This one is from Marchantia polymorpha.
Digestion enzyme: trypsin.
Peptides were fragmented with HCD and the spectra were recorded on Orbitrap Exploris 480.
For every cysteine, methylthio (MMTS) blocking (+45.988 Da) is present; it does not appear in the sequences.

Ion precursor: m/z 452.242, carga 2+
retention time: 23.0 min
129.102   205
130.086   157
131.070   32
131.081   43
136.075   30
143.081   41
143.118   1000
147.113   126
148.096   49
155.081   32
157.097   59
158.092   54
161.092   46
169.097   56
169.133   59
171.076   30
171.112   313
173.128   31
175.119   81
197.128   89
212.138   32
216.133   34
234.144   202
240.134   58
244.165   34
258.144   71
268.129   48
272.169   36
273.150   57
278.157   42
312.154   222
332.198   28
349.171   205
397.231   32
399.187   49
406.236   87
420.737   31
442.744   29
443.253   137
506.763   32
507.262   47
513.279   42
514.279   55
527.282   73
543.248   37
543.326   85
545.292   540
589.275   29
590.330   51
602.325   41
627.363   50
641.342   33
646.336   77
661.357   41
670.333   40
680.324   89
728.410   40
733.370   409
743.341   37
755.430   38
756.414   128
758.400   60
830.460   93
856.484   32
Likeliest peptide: AVSTPVDSK, probability 99%
Modified residues: none | Molecular formula: C38H66N10O15 | Calculated monoisotopic mass: 902.4709 Da | Explained intensity: 65% | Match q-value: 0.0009 | Protein: DNA damage-inducible protein 1 (AXG93_3825s1150, A0A176WA46) | Location: 375-383 | Organism: Marchantia polymorpha | Observed mass: 902.469 Da | Residues whose order the peaks leave open: A1-V2, P5-V6
Matched peaks:
mz,ion
129.102,y1-H2O
130.086,y1-NH3
143.118,a2
147.113,y1
169.133,int PV-CO
171.112,b2
197.128,int PV
216.133,y2-H2O
234.144,y2
240.134,b3-H2O
258.144,b3
273.150,y5^2+
312.154,int PVD
349.171,y3
399.187,int PVDS
527.282,y5-H2O
545.292,y5
646.336,y6
670.333,b7
733.370,y7